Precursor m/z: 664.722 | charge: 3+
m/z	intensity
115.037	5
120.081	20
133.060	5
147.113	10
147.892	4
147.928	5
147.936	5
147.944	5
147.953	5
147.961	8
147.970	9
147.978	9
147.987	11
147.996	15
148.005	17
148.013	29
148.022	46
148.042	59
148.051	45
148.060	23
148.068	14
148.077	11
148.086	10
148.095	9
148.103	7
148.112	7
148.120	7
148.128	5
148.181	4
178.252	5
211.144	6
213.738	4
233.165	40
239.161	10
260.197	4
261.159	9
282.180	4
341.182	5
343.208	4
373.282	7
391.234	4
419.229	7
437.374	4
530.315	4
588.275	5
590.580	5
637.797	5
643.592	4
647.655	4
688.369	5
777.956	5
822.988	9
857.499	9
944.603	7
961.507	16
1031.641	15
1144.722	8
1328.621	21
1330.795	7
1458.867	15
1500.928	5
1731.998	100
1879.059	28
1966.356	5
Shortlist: {"IFSSVQWLSGVK[Label:13C(6)15N(2)]PVLSTK[Label:13C(6)15N(2)]": "almost certain"}
Modified residues: a heavy SILAC label on K12 and a heavy SILAC label on K18; Formula: C81[13C]12H150N18[15N]4O25; Theoretical neutral mass: 1991.1426 Da; Explained intensity: 36%; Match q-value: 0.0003; From protein: (E3-independent) E2 ubiquitin-conjugating enzyme (UBE2O, Q9C0C9); Organism: Homo sapiens
Ion assignments:
* 120.081 = Imm-F
* 233.165 = a2
* 261.159 = b2
* 343.208 = y3
* 822.988 = y15++
* 857.499 = y16-H2O++
* 944.603 = y9
* 961.507 = b8
* 1031.641 = y10
* 1144.722 = y11
* 1330.795 = y12
* 1458.867 = y13
* 1731.998 = y16
* 1879.059 = y17

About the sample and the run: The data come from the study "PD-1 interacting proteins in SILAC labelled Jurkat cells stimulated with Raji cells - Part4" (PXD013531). Organism: Homo sapiens. Conditions of this sample: strain: Jurkat T cells with heavy-labelled Raji B cells; material: PD-1-OST affinity-purified complexes from cell lysate; extract: Strep-Tactin affinity purification. The proteins had been digested by trypsin. Mass spectrometer: Orbitrap Fusion Lumos. Peaks come from MaxQuant's processed lists, in which most multiply charged fragments are given as 1+.